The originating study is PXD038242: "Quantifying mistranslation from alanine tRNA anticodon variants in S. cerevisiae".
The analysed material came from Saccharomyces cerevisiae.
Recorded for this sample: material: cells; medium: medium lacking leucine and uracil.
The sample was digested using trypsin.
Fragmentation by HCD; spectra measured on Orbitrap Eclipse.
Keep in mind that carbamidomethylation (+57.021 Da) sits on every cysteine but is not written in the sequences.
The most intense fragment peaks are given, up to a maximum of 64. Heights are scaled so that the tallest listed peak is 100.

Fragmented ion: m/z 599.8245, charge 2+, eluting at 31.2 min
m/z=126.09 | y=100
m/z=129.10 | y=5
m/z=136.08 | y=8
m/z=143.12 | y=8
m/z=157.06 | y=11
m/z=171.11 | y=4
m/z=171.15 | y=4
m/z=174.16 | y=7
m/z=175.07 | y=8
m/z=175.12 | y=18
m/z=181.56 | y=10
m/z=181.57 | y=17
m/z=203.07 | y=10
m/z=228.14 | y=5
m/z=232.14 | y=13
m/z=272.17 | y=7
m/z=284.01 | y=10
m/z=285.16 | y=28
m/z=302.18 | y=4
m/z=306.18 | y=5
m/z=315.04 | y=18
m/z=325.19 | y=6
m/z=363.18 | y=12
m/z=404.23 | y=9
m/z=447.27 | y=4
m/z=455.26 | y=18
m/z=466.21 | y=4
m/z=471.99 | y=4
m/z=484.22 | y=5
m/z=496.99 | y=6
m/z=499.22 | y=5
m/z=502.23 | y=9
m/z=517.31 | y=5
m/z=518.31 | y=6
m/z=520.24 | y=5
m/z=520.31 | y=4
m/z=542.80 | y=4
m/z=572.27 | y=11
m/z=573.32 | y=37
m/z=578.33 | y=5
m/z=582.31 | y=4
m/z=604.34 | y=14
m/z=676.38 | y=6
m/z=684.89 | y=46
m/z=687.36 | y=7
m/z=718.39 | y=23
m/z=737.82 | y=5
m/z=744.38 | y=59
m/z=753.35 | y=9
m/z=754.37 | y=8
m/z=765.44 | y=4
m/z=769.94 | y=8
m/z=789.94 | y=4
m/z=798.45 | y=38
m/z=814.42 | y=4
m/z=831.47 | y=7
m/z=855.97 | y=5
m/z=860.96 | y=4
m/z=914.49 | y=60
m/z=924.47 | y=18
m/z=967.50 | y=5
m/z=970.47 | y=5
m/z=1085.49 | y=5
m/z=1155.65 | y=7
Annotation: y1 at 175.12, y2 at 232.14, y3 at 363.18, y5 at 573.32, y6 at 687.36, y7 at 744.38, y8 at 914.49, y9^2 at 542.80, b2 at 285.16, b3 at 455.26, b8 at 967.50, int(NPI) at 325.19, imm(K(ac)-NH3) at 126.09, imm(K(ac)) at 143.12
Possible identities:
#1 NK(ac)K(ac)GNPIMGR (prob. 0.90)
Formula: C50H87N17O15S; Theoretical neutral mass: 1197.6288 Da; Precursor mass error: +4.7 ppm; Matched intensity: 46%; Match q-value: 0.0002; From protein: Phospholipid-transporting ATPase DNF1 (DNF1, P32660); Residues: 124-133; Protein's organism: Saccharomyces cerevisiae; Order not fixed by the main ion series: P6-I7